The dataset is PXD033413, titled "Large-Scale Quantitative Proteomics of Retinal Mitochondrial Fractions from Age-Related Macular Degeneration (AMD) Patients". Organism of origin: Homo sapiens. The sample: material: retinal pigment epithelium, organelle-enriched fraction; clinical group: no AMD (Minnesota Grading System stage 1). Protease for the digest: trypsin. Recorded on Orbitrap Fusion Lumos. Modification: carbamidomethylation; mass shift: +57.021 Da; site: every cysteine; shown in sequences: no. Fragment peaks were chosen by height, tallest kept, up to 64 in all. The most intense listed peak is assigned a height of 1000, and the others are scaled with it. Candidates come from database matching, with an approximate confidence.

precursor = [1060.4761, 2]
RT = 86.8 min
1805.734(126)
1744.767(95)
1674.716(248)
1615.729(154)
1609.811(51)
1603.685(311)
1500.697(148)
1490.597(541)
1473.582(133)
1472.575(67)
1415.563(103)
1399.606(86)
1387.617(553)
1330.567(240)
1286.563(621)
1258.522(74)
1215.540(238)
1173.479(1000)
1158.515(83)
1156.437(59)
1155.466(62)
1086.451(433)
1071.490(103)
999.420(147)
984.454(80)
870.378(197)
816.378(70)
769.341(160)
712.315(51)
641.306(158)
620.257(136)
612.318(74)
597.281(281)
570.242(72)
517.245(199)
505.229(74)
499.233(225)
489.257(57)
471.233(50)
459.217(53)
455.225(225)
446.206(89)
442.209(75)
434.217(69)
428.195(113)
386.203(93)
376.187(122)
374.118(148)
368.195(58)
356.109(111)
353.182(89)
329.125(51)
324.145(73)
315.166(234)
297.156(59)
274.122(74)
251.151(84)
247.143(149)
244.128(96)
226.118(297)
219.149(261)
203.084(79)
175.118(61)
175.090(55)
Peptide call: FVEEDLTLSSETGDYCVR, probability 99%
PTMs: only the fixed ones; Calculated monoisotopic mass: 2118.9416 Da; Precursor mass error: -1.8 ppm; Explained intensity: 48%; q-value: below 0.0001; From protein: Cytochrome P450 7B1 (CYP7B1, O75881); Residues: 371-388; Taxon: Homo sapiens; Observed mass: 2118.938 Da; Order not shown by the fragments: F1-V2, T12-G13, C16-V17
Fragment assignments: 175.118: y1; 219.149: a2; 247.143: b2; 356.109: internal EED-H2O; 374.118: internal EED; 376.187: b3; 434.217: y3; 505.229: b4; 597.281: y4; 620.257: b5; 712.315: y5; 816.378: b7-H2O; 870.378: y7; 999.420: y8; 1086.451: y9; 1155.466: y10-H2O; 1173.479: y10; 1286.563: y11; 1387.617: y12; 1500.697: y13; 1615.729: y14; 1744.767: y15
Apparently also in the isolation window: GSVAMAICDGSSSQQWHLEG/2 at m/z 1060.46, with 244.128: b3; 315.166: b4; 446.206: b5; 455.225: y4; 517.245: b6; 641.306: y5; 984.454: y8; 1071.490: y9; 1158.515: y10; 1215.540: y11; 1330.567: y12; 1490.597: y13; 1603.685: y14; 1674.716: y15